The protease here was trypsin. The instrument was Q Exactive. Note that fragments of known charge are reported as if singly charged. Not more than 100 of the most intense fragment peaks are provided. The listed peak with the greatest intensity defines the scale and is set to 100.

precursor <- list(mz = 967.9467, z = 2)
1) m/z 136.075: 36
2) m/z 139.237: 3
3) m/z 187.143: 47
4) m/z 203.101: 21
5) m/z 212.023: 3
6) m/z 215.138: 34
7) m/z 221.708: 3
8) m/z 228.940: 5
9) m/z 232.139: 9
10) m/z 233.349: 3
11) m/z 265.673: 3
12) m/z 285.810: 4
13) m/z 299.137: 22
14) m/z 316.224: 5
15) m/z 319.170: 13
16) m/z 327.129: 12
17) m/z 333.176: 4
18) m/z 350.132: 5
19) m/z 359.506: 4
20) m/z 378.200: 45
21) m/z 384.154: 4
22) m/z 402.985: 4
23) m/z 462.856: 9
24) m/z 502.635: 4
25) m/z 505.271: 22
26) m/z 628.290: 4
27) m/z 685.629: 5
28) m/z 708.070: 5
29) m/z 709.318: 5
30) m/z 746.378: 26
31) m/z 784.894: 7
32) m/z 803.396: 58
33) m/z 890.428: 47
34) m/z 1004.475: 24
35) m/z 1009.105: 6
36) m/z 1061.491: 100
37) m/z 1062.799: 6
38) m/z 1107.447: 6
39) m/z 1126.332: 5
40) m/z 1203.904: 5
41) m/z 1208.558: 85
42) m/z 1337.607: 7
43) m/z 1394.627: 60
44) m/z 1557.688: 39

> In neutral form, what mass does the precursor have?
1933.879 Da, from (m/z − 1.00728) × 2.

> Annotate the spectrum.
* 232.139 = y2 +GR
* 319.170 = y3 +S
* 505.271 = y5 +SV
* 746.378 = y8 +PGS
* 803.396 = y9 +G
* 890.428 = y10 +S
* 1004.475 = y11 +N
* 1061.491 = y12 +G
* 1208.558 = y13 +F
* 1337.607 = y14 +E
* 1394.627 = y15 +G
* 1557.688 = y16 +Y
* 215.138 = b2 +TL
* 378.200 = b3 +Y
* 709.318 = b6-H2O
* 187.143 = a2
* 299.137 = int(YY-CO)
* 327.129 = int(YY)
* 350.132 = int(YGE)
* 384.154 = int(YYG)
* 136.075 = imm(Y)

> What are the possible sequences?
TLYYGEFGNSGPGSSVSGR 0.99

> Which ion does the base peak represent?
For m/z 1061.491, the assignment is y12: the last 12 residues (GNSGPGSSVSGR), charge 1+.

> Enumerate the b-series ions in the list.
b2 and b3.

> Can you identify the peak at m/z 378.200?
Ion: b3. m/z: 378.200. Corresponds to the first 3 residues (TLY), charge 1+.